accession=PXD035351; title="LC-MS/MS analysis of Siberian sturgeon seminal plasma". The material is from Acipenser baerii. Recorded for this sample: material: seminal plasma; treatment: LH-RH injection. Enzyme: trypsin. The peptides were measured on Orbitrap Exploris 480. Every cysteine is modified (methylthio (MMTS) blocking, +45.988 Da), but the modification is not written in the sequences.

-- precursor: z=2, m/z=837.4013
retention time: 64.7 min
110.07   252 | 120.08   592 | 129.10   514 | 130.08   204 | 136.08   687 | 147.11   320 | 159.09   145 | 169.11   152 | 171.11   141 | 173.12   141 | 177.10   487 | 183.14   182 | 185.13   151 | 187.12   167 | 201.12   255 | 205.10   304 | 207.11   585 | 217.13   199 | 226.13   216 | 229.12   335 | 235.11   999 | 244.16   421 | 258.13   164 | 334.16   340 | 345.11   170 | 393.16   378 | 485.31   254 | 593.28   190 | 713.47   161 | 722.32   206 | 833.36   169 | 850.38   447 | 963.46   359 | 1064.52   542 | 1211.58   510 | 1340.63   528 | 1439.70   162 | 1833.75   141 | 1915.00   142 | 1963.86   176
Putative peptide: YAVEFTIQETVCPK
Probability: 99%
Alternative assignments: none found
Calculated mass: 1672.7841 Da
Precursor mass error: +2.4 ppm
Explained intensity: 56%
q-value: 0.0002
Protein match: Pinopsin (EOD39_0587, A0A444TZ64)
Neutral mass: 1672.788 Da
Order taken from the database: Y1-A2, T10-V11, C12-P13
Labelled peaks: 120.08 -> imm. F, 136.08 -> imm. Y, 147.11 -> y1, 207.11 -> a2, 229.12 -> int VE, 235.11 -> b2, 393.16 -> y3, 593.28 -> y5, 722.32 -> y6, 833.36 -> y7-NH3, 850.38 -> y7, 963.46 -> y8, 1064.52 -> y9, 1211.58 -> y10, 1340.63 -> y11, 1439.70 -> y12